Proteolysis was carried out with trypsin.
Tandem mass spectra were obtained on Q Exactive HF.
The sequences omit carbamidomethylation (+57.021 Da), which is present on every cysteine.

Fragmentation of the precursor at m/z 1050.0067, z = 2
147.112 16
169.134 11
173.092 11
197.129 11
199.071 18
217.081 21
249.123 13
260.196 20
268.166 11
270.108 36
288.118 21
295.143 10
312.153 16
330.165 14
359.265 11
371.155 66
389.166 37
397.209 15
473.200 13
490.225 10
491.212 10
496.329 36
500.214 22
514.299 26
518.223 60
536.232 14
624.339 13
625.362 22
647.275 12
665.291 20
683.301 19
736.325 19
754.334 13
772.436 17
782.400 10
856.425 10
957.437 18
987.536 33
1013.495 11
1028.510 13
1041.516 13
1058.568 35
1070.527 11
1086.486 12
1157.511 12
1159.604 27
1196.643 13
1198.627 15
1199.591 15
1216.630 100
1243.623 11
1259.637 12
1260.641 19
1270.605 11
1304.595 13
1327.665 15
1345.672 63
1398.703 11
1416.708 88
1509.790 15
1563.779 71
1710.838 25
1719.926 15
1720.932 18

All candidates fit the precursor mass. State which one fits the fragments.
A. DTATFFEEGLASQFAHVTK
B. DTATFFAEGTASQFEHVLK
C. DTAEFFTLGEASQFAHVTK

Choice B, DTATFFAEGTASQFEHVLK.

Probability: 99%
Fragment annotation: 1216.630 [y11]; 1416.708 [y13]; 1563.779 [y14]; 371.155 [b4-H2O]; 1345.672 [y12]; 518.223 [b5-H2O]; 389.166 [b4]; 496.329 [y4]; 270.108 [b3-H2O]; 1058.568 [y9]; 987.536 [y8]; 1159.604 [y10]; 1710.838 [y15]; 625.362 [y5]; 288.118 [b3]; 217.081 [b2]; 665.291 [b6-H2O]; 260.196 [y2]; 683.301 [b6]; 736.325 [b7-H2O]; 199.071 [b2-H2O]; 772.436 [y6]; 147.112 [y1]; 1198.627 [y11-H2O]; 1327.665 [y12-H2O]; 1199.591 [y11-NH3]; 536.232 [b5]; 754.334 [b7]; 249.123 [internal TF]; 1398.703 [y13-H2O]; 173.092 [internal TA]; 359.265 [y3]; 782.400 [y14^2]; 295.143 [internal FF]